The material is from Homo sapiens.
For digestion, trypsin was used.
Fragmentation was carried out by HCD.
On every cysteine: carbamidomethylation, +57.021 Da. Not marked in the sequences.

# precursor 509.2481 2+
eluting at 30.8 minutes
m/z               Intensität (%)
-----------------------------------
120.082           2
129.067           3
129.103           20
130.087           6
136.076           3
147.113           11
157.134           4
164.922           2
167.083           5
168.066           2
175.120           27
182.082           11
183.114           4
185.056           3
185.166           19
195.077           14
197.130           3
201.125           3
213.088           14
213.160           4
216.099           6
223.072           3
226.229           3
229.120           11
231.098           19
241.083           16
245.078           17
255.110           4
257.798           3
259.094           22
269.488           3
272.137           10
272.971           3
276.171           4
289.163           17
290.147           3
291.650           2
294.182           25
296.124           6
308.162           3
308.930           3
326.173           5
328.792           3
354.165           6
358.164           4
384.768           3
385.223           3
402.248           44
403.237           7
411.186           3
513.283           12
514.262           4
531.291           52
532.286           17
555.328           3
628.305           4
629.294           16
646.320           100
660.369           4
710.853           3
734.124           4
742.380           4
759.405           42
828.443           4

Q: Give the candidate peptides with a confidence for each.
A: {"EEIN[+0.9840]ELNR": 0.99}

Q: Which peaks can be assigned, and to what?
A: 175.12 = y1, 201.13 = int(IN[+0.9840]-CO), 229.12 = int(IN[+0.9840]), 231.10 = a2, 241.08 = b2-H2O, 245.08 = int(N[+0.9840]E), 259.09 = b2, 272.14 = y2-NH3, 289.16 = y2, 354.17 = b3-H2O, 358.16 = int(EIN[+0.9840]), 385.22 = y3-NH3, 402.25 = y3, 513.28 = y4-H2O, 514.26 = y4-NH3, 531.29 = y4, 628.31 = y5-H2O, 629.29 = y5-NH3, 646.32 = y5, 742.38 = y6-NH3, 759.41 = y6

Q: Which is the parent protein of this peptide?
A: Keratin, type II cuticular Hb3 (KRT83, P78385), residues 325 to 332 (other genes whose proteins hold it: 4).

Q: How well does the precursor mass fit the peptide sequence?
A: +4.1 ppm, based on a calculated m/z of 509.2460.

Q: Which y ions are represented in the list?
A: y1, y2, y3, y4, y5 and y6.

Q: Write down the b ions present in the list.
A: b2.